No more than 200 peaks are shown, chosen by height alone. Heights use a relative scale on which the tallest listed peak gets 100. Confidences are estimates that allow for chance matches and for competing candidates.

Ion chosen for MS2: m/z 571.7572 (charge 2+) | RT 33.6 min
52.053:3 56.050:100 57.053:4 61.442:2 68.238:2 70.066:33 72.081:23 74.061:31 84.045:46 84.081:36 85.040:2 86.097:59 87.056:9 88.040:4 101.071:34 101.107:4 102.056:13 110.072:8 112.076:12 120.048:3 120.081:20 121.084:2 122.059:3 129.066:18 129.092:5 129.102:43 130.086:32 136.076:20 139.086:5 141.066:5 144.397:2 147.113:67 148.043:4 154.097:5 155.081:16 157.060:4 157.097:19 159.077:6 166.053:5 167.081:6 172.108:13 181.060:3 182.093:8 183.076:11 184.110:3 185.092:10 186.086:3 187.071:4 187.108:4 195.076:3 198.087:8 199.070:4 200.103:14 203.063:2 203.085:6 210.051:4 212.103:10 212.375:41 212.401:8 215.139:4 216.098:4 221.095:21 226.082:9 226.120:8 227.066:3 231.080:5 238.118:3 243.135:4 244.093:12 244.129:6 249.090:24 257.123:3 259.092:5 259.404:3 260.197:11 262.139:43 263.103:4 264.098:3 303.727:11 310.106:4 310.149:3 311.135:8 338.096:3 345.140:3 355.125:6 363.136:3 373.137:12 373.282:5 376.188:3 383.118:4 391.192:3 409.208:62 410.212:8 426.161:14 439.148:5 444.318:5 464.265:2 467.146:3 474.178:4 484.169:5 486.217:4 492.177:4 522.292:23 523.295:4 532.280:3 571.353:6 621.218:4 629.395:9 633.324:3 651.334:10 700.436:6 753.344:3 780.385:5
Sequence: M[Oxidation]TNEEIFDK
Match confidence: 99%
Modifications: oxidation on M1 | Chemical formula: C48H75N11O19S | Calculated mass: 1141.4961 Da | Precursor error: +3.2 ppm | Organism: Fructobacillus tropaeoli | Order not shown by the fragments: M1-T2
Ions assigned: 74.061 = imm. T, 84.045 = imm. E-H2O, 84.081 = imm. K-NH3, 86.097 = imm. L/I, 87.056 = imm. N, 88.040 = imm. D, 101.107 = imm. K, 102.056 = imm. E, 120.048 = a1, 120.081 = imm. F, 121.084 = imm. F iso1, 129.102 = y1-H2O, 130.086 = y1-NH3, 147.113 = y1, 185.092 = b2-CH4SO, 221.095 = a2, 231.080 = b2-H2O, 244.129 = y2-H2O, 249.090 = b2, 262.139 = y2, 345.140 = int TNE, 355.125 = int NEE-H2O, 363.136 = b3, 373.137 = int NEE, 376.188 = int IFD, 409.208 = y3, 410.212 = y3 iso1, 486.217 = int NEEI, 492.177 = b4, 522.292 = y4, 523.295 = y4 iso1, 621.218 = b5, 633.324 = y5-H2O, 651.334 = y5
Likely also present: QAQDAGQALLK (2+), giving 200.103 = b2, 260.197 = y2, 373.282 = y3, 444.318 = y4, 629.395 = y6, 700.436 = y7

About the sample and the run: Organism of origin: Fructobacillus tropaeoli. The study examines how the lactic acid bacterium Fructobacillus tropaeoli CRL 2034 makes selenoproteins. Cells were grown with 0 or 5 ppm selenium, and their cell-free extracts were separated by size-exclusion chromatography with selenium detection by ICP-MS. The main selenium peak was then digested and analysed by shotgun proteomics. Experimental condition: strain: CRL 2034; material: cell-free extract; medium: MRSf; time: 24 h growth; extract: size-exclusion chromatography selenium peak fraction, trypsin digest. Proteolysis was carried out with trypsin. The mass spectrometer used was Q Exactive HF, with HCD as the fragmentation method.